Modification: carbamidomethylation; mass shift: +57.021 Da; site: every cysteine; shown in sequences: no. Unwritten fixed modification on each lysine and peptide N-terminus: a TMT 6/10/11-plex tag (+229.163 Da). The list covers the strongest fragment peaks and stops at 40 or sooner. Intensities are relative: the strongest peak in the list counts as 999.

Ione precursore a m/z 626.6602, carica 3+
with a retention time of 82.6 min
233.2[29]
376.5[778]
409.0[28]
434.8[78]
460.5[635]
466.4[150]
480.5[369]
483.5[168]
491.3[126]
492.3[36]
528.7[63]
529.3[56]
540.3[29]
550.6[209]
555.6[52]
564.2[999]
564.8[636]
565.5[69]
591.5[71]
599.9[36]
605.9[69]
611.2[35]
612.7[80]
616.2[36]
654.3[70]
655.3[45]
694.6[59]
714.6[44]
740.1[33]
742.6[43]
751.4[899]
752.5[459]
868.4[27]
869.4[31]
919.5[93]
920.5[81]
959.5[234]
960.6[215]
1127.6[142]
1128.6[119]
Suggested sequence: HIFDGCPAPYDK
Assignment confidence: 0.99
Mods: only the fixed ones
Theoretical neutral mass: 1876.9548 Da
Share of listed intensity explained: 70%
Cleavages seen: 6 of 11
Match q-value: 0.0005
Observed mass: 1876.959 Da
Assigned peaks:
- y1 or y4 2+, 376.5
- y6 2+, 460.5
- b6 2+, 480.5
- y2, 491.3
- y2 M+1, 492.3
- b7 2+, 528.7
- y7 2+, 540.3
- b8 2+, 564.2
- b9 2+, 612.7
- y3, 654.3
- b10 2+, 694.6
- y4, 751.4
- y4 M+1, 752.5
- y6, 919.5
- b6, 959.5
- b8, 1127.6
- b8 M+1, 1128.6

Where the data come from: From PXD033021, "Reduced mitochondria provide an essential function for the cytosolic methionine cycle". The sample comes from Paratrimastix pyriformis. Recorded for this sample: material: cells; tmt channels: differential centrifugation subcellular fractions (LOPIT). The digestion used trypsin. The instrument in this experiment was Orbitrap Fusion; ions were fragmented by CID. Fragments were measured at unit resolution, so match them within 0.5 m/z.